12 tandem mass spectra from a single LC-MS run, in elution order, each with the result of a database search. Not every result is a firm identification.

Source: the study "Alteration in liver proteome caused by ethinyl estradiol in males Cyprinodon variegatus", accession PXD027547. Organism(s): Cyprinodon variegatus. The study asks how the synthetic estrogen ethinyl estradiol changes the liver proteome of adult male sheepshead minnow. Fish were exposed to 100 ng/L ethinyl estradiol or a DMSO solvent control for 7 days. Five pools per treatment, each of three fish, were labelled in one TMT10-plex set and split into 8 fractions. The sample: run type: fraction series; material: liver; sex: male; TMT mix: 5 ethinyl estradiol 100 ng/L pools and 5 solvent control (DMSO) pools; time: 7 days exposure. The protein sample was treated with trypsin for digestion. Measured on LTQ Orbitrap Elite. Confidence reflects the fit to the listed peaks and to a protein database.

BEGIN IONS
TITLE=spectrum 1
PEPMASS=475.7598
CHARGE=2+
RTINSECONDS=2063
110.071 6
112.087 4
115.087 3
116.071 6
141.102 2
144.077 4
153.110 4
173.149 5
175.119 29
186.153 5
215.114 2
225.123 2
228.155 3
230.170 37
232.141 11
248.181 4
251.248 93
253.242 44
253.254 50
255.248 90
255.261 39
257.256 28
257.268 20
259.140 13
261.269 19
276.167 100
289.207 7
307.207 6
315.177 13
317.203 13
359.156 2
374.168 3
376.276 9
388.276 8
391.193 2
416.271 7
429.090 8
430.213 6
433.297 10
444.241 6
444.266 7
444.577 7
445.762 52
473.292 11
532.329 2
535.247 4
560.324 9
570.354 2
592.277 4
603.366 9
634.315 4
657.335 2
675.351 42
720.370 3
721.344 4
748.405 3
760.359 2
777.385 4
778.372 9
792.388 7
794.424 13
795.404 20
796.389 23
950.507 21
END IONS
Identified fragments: 175.119 is y1, 276.167 is y2, 391.193 is y3, 535.247 is y5, 634.315 is y6, 317.203 is b1, 416.271 is b2, 473.292 is b3, 560.324 is b4, 675.351 is b5, 259.140 is y2-17, 374.168 is y3-17, 657.335 is b5-18, 289.207 is a1, 388.276 is a2, 532.329 is a4, 950.507 is parent, 359.156 is internal VGSD, 112.087 is immonium R-17, 230.170 is whole tag
Match: (tmt)-SVGSDTR
Confidence in the match: 0.80
Alternatives: none of these, 0.20
Neutral mass: 949.505 Da

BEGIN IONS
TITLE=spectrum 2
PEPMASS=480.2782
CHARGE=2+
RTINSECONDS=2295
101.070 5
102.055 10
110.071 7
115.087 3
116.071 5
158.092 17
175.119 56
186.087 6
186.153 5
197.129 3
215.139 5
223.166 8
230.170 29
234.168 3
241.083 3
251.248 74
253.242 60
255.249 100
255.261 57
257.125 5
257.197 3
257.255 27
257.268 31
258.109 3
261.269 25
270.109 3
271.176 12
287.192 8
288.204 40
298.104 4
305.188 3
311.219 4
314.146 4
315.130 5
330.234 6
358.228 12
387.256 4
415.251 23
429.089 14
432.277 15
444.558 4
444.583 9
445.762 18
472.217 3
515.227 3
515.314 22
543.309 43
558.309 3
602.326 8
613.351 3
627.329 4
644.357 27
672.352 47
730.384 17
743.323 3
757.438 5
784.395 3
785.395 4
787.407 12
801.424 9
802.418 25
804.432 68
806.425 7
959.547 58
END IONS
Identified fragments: 175.119 is y1, 288.204 is y2, 602.326 is y5, 287.192 is b1, 358.228 is b2, 415.251 is b3, 543.309 is b4, 672.352 is b5, 158.092 is y1-17, 271.176 is y2-17, 330.234 is a2, 387.256 is a3, 515.314 is a4, 644.357 is a5, 959.547 is parent, 257.125 is internal AGQ, 315.130 is internal GQE, 101.070 is immonium Q, 102.055 is immonium E, 230.170 is whole tag
Match: (tmt)-GAGQEIR
Confidence in the match: 0.80
Alternatives: none of these, 0.20
Neutral mass: 958.542 Da

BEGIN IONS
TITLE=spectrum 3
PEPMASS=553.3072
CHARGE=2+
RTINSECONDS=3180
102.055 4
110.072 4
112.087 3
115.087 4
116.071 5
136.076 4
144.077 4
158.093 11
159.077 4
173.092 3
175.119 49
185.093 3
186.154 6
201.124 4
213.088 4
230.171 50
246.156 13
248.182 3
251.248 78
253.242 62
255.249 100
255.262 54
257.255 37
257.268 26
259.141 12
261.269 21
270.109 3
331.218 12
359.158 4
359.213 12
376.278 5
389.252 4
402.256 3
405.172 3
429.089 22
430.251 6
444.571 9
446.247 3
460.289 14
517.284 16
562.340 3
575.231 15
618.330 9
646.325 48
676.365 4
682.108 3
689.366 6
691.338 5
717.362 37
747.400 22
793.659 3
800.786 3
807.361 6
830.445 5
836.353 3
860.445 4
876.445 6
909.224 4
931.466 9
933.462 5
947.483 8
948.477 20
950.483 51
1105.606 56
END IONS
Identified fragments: 175.119 is y1, 389.252 is y3, 460.289 is y4, 676.365 is y6, 747.400 is y7, 359.213 is b1, 430.251 is b2, 517.284 is b3, 646.325 is b4, 717.362 is b5, 830.445 is b6, 158.093 is y1-17, 259.141 is y2-17, 331.218 is a1, 402.256 is a2, 618.330 is a4, 689.366 is a5, 1105.606 is parent, 359.158 is internal ASEA, 102.055 is immonium E, 112.087 is immonium R-17, 230.171 is whole tag
Match: (tmt)-EASEALTR
Confidence in the match: 0.85
Alternatives: none of these, 0.15
Molecular formula: C43[13C]4H81N12[15N]O17
Calculated monoisotopic mass: 1104.5978 Da
Explained intensity: 38%
Neutral mass: 1104.600 Da
Order not fixed by the main ion series: none

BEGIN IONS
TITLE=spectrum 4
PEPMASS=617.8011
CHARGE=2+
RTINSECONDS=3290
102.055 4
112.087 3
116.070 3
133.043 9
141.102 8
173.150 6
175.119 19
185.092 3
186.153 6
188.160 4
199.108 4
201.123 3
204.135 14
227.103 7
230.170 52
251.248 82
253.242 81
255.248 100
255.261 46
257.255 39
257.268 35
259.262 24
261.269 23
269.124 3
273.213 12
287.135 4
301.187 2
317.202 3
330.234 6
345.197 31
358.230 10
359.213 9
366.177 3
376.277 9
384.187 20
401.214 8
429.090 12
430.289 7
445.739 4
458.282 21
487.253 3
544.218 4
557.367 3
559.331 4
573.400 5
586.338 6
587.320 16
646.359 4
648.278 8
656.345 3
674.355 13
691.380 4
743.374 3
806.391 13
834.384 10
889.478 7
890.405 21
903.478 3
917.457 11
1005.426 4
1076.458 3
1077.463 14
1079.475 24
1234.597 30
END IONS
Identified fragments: 175.119 is y1, 401.214 is y3, 648.278 is y5, 890.405 is y7, 345.197 is b1, 458.282 is b2, 587.320 is b3, 674.355 is b4, 834.384 is b5, 287.135 is y2-17, 384.187 is y3-17, 544.218 is y4-17, 656.345 is b4-18, 317.202 is a1, 430.289 is a2, 559.331 is a3, 646.359 is a4, 806.391 is a5, 1234.597 is parent, 102.055 is immonium E, 112.087 is immonium R-17, 133.043 is immonium C(cam), 230.170 is whole tag
Match: (tmt)-DLESC(cam)PER
Confidence in the match: 0.80
Alternatives: none of these, 0.20
Neutral mass: 1233.588 Da

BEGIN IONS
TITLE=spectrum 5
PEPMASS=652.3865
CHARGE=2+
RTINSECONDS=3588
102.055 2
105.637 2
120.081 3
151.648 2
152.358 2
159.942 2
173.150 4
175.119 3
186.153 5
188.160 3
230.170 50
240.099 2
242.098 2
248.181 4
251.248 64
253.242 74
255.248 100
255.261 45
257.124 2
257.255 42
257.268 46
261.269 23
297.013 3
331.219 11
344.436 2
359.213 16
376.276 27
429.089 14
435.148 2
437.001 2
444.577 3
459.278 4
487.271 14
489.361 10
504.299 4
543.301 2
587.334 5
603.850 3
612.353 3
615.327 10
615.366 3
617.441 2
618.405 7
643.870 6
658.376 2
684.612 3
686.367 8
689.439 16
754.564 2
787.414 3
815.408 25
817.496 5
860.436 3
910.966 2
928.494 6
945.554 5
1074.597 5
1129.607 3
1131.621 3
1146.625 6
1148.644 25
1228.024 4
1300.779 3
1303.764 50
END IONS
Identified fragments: 376.276 is y1, 489.361 is y2, 618.405 is y3, 689.439 is y4, 817.496 is y5, 945.554 is y6, 359.213 is b1, 487.271 is b2, 615.327 is b3, 686.367 is b4, 815.408 is b5, 928.494 is b6, 331.219 is a1, 459.278 is a2, 587.334 is a3, 658.376 is a4, 787.414 is a5, 643.870 is parent-17(2+), 1303.764 is parent, 102.055 is immonium E, 230.170 is whole tag
Match: (tmt)-EQQAEIK(tmt)
Confidence in the match: 0.85
Alternatives: none of these, 0.15
Molecular formula: C51[13C]8H100N12[15N]2O18
Calculated monoisotopic mass: 1302.7549 Da
Explained intensity: 35%
Neutral mass: 1302.758 Da
Order not fixed by the main ion series: none

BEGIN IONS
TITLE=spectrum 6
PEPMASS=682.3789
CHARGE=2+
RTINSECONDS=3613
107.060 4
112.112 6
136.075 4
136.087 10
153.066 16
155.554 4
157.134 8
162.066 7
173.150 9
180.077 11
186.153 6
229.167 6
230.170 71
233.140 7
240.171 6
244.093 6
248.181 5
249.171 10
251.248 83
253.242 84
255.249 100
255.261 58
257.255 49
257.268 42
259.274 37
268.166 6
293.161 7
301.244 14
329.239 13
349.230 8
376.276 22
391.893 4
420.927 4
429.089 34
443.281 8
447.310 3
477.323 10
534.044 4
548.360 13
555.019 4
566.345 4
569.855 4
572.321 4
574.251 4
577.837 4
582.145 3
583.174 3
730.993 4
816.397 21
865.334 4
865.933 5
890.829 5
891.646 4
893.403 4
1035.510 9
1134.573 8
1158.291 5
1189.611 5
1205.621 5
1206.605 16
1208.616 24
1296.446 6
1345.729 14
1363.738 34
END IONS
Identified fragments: 376.276 is y1, 477.323 is y2, 548.360 is y3, 1035.510 is y7, 329.239 is b1, 443.281 is b2, 572.321 is b3, 816.397 is b5, 301.244 is a1, 1363.738 is parent, 230.170 is whole tag
Match: (tmt)-VNEEDATK(tmt)
Confidence in the match: 0.80
Alternatives: none of these, 0.20
Neutral mass: 1362.743 Da

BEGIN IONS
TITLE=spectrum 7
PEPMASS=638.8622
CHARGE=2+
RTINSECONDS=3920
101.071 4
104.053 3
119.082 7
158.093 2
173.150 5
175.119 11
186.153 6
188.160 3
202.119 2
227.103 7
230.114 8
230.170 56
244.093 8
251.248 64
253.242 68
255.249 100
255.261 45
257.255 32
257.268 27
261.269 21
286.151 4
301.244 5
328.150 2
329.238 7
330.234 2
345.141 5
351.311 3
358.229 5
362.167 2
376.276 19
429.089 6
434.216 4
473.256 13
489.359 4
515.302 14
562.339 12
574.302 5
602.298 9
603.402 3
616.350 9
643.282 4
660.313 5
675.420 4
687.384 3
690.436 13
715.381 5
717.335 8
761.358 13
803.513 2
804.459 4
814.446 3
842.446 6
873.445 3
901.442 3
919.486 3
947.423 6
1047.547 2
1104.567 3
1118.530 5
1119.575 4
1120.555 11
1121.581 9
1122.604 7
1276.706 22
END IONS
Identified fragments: 376.276 is y1, 562.339 is y3, 675.420 is y4, 804.459 is y5, 919.486 is y6, 358.229 is b1, 473.256 is b2, 602.298 is b3, 715.381 is b4, 901.442 is b6, 330.234 is a1, 574.302 is a3, 687.384 is a4, 873.445 is a6, 1276.706 is parent, 101.071 is immonium Q, 230.170 is whole tag
Match: (tmt)-QDEIGEK(tmt)
Confidence in the match: 0.50
Alternatives: none of these, 0.50
Neutral mass: 1275.710 Da

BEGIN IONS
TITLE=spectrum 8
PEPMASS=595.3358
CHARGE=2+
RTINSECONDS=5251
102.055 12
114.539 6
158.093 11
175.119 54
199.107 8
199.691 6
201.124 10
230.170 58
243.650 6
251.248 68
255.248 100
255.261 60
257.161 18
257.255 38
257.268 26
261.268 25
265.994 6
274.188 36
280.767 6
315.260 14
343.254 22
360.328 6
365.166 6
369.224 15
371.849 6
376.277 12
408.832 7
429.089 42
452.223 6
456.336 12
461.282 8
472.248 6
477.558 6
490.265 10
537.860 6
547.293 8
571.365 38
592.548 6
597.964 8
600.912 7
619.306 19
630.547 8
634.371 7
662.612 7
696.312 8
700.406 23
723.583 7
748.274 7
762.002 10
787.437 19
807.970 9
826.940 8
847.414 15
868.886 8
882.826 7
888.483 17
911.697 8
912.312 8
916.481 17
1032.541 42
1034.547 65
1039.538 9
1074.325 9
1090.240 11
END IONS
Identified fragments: 175.119 is y1, 274.188 is y2, 490.265 is y4, 619.306 is y5, 847.414 is y7, 343.254 is b1, 456.336 is b2, 571.365 is b3, 700.406 is b4, 787.437 is b5, 916.481 is b6, 158.093 is y1-17, 257.161 is y2-17, 472.248 is y4-18, 315.260 is a1, 888.483 is a6, 102.055 is immonium E, 230.170 is whole tag
Match: (tmt)-LIDESEVR
Confidence in the match: 0.90
Molecular formula: C48[13C]4H89N12[15N]O18
Calculated monoisotopic mass: 1188.6553 Da
Explained intensity: 35%
Neutral mass: 1188.657 Da
Order not fixed by the main ion series: none

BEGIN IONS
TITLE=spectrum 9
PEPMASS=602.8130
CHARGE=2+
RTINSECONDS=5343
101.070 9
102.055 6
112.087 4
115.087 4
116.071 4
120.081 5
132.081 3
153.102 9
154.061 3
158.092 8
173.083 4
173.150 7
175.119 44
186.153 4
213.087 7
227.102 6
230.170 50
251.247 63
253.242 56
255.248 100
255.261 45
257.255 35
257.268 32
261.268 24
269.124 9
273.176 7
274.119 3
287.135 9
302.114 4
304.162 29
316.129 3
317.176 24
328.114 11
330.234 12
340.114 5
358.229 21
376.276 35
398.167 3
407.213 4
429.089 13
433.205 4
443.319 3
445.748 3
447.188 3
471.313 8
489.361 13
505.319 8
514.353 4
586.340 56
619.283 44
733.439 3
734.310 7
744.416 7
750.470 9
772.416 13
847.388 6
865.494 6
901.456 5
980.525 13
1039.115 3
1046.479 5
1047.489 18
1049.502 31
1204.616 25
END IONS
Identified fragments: 175.119 is y1, 304.162 is y2, 433.205 is y3, 619.283 is y4, 734.310 is y5, 847.388 is y6, 358.229 is b1, 471.313 is b2, 586.340 is b3, 772.416 is b4, 901.456 is b5, 158.092 is y1-17, 287.135 is y2-17, 330.234 is a1, 443.319 is a2, 1204.616 is parent, 101.070 is immonium Q, 102.055 is immonium E, 112.087 is immonium R-17, 230.170 is whole tag
Match: (tmt)-QLDWEER
Confidence in the match: 0.90
Molecular formula: C50[13C]4H82N13[15N]O17
Calculated monoisotopic mass: 1203.6087 Da
Explained intensity: 36%
Neutral mass: 1203.611 Da
Order not fixed by the main ion series: none

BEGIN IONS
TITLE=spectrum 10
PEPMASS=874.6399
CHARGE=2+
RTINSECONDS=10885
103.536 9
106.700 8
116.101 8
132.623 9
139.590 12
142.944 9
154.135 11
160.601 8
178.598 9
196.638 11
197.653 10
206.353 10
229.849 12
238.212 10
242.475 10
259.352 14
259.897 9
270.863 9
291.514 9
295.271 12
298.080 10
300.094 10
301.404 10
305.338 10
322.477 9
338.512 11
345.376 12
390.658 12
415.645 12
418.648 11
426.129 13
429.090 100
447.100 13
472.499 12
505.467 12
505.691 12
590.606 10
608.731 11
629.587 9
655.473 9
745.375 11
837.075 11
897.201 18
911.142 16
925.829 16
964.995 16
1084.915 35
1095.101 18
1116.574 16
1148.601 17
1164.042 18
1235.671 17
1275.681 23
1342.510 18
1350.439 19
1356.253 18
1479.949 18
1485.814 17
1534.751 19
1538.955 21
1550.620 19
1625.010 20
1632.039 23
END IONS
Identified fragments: none made
Match: unidentified
Neutral mass: 1747.265 Da

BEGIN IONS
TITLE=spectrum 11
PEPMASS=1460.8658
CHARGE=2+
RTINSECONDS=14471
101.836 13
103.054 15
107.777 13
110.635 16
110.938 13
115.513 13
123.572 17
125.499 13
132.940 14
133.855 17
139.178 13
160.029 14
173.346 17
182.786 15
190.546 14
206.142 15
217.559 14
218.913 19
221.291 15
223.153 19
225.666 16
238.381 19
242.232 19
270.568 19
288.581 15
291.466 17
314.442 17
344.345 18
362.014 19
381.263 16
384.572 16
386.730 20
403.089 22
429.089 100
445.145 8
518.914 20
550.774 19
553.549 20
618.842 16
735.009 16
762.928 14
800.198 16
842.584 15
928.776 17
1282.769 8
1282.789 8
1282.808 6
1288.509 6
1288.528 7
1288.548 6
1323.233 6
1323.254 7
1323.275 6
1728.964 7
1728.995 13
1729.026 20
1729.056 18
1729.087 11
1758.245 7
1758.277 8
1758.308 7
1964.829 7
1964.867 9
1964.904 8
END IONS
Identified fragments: none made
Match: unidentified
Neutral mass: 2919.717 Da

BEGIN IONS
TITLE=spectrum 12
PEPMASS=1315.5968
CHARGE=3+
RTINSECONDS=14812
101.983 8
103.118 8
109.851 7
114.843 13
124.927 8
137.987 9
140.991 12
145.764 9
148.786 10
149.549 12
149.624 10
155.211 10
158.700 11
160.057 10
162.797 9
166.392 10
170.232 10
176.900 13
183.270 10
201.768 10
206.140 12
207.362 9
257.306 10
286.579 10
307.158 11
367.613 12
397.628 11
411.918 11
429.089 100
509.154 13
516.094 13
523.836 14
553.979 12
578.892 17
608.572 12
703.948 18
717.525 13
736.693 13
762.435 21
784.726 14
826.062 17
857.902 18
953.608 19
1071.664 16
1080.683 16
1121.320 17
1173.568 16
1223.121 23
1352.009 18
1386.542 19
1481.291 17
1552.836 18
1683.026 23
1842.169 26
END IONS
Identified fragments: none made
Match: no reliable match
Neutral mass: 3943.769 Da